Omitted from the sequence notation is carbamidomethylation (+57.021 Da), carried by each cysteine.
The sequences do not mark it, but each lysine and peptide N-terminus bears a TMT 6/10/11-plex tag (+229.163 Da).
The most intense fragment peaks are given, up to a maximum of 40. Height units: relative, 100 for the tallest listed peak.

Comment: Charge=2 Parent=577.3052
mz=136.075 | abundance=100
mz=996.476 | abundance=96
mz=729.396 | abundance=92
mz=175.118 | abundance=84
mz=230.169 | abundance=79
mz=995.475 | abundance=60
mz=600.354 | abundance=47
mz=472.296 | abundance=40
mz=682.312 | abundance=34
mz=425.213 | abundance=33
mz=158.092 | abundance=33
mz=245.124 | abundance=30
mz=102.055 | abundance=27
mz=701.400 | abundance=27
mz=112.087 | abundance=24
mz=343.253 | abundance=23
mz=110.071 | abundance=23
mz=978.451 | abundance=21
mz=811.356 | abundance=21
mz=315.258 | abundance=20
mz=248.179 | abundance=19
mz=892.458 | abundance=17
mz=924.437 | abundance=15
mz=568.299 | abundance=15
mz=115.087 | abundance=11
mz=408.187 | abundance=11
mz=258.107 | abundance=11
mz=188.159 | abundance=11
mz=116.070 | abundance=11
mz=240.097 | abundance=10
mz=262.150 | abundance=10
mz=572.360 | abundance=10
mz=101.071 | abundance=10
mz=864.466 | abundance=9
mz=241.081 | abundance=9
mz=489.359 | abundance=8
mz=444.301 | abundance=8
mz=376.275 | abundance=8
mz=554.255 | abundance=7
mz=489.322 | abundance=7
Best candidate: LEQEYSR
Conf.: 99%
Other contenders: n/a
Modifications: only the fixed ones | Elemental formula: C47[13C]4H81N12[15N]O17 | Monoisotopic mass: 1152.5978 Da | Protein: Disks large homolog 5 (DLG5, Q8TDM6) | Location: 1876-1882 | Precursor neutral mass: 1152.596 Da
Peak annotations:
m/z 136.075: imm Y
m/z 729.396: b4
m/z 175.118: y1
m/z 230.169: cleaved tag
m/z 600.354: b3
m/z 472.296: b2
m/z 682.312: y5
m/z 425.213: y3
m/z 158.092: y1-NH3
m/z 245.124: y2-NH3
m/z 102.055: imm E
m/z 701.400: a4
m/z 112.087: imm R-NH3
m/z 343.253: b1
m/z 811.356: y6
m/z 315.258: a1
m/z 892.458: b5
m/z 568.299: precursor-H2O²⁺
m/z 408.187: y3-NH3
m/z 258.107: EQ internal
m/z 240.097: EQ-H2O internal
m/z 262.150: y2
m/z 572.360: a3
m/z 101.071: imm Q
m/z 864.466: a5
m/z 444.301: a2
m/z 554.255: y4

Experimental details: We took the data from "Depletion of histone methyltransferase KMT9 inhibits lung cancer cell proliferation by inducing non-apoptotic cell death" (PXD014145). The sample is from Homo sapiens. Experimental condition: strain: A549; material: cells; time: 3 days after transfection; medium: DMEM with 10% fetal calf serum; mixed conditions: siControl and siKMT9alpha knock-down, 4 replicates each. enzyme=trypsin. Spectra were recorded on Q Exactive using HCD fragmentation.